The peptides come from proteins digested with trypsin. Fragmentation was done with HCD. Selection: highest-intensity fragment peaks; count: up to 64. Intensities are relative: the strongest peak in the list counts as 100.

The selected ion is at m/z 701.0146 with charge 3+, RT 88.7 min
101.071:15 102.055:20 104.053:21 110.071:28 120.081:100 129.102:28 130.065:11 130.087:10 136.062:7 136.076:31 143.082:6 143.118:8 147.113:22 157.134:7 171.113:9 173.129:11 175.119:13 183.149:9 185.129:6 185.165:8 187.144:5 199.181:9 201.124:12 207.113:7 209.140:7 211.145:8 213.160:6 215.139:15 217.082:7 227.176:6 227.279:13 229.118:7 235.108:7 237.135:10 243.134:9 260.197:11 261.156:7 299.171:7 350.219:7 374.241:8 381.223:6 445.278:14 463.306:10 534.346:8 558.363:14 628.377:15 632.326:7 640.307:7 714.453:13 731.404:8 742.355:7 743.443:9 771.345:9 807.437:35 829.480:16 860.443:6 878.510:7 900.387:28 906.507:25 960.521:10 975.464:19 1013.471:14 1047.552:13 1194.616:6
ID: (+43.01)-DIRDPMELLDEVENELK
Posterior probability: 0.40
Runners-up: none
Observed mass: 2100.022 Da
Labelled peaks: [(102.055, "imm(E)"), (104.053, "imm(M)"), (129.102, "y1-H2O+"), (130.087, "y1-NH3+"), (147.113, "y1+"), (260.197, "y2+"), (632.326, "y5+"), (640.307, "b5+"), (771.345, "b6+"), (860.443, "y7+"), (900.387, "b7+"), (975.464, "y8+"), (1013.471, "b8+")]